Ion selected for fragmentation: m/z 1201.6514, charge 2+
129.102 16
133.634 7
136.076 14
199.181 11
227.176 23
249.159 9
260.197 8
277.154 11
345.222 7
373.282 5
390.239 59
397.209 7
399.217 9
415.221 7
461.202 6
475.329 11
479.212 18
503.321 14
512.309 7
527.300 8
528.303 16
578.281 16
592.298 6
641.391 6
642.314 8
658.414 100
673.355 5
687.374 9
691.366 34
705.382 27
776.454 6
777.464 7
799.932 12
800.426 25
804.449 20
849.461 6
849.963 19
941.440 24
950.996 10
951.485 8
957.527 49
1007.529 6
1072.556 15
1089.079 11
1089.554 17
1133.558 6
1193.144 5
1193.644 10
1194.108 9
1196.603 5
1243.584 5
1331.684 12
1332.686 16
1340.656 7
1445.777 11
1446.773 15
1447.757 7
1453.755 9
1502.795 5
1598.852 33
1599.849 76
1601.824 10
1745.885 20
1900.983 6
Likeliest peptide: LIYISDVPGIMKDPSDPSTLIK, very strong
Modified residues: none | Elemental formula: C109H180N24O34S | Monoisotopic mass: 2401.2814 Da | Mass error: +2.8 ppm | Intensity explained: 58% | From protein: Acetylglutamate kinase (argB, B2URE3) | Location: 208-229 | Protein's organism: Akkermansia muciniphila | Observed mass: 2401.288 Da | Residues the ladder does not order: S5-D6, P8-I10, M11-K12, P14-D16, P17-T19, I21-K22
What each peak is: 658.414 = y6; 390.239 = b3; 957.527 = y9; 1598.852 = y15; 705.382 = b6; 227.176 = b2; 804.449 = b7; 479.212 = YISD internal; 129.102 = y1-H2O; 1332.686 = y12 M+1; 1072.556 = y10; 1446.773 = b13 M+1; 503.321 = b4; 136.076 = imm. Y; 799.932 = y15++; 1331.684 = y12; 277.154 = IY internal; 475.329 = a4; 199.181 = a2; 1445.777 = b13; 1193.644 = precursor-NH3++ M+1; 687.374 = b6-H2O; 249.159 = IY-CO internal; 260.197 = y2; 527.300 = PGIMK internal; 512.309 = PSTLI internal; 415.221 = ISDV internal; 776.454 = a7; 849.461 = y16++; 641.391 = y6-NH3; 373.282 = y3; 1193.144 = precursor-NH3++

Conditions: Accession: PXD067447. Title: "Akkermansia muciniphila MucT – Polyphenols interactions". Sample from Akkermansia muciniphila ATCC BAA-835. Conditions of this sample: strain: MucT (ATCC BAA-835); material: cells; medium: basal medium; treatment: vehicle control; time: 21 h. Enzyme: trypsin. Peptides were fragmented with HCD and the spectra were recorded on Orbitrap Exploris 480.